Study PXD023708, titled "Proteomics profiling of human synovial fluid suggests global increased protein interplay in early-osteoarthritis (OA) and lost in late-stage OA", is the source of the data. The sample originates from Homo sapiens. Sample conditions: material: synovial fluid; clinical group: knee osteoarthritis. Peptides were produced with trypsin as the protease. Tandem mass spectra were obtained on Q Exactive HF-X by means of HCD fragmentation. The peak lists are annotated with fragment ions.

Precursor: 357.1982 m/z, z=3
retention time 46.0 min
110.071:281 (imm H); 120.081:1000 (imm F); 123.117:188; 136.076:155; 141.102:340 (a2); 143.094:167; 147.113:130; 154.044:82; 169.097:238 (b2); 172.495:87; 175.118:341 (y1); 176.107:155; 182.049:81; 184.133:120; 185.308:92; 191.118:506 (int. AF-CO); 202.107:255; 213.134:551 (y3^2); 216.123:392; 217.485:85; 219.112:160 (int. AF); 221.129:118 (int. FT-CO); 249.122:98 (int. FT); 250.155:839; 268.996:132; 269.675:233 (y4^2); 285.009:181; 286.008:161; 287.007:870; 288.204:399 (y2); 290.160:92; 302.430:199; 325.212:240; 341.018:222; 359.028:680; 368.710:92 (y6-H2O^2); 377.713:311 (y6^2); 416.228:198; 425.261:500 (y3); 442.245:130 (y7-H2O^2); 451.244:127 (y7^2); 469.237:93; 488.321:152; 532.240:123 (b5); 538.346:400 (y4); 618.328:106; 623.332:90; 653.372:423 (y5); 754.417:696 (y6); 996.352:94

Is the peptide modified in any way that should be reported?
Nope.

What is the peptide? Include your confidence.
PAFTDLHLR (confidence 0.99)

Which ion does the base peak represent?
m/z 120.081 is imm F: the immonium ion of phenylalanine.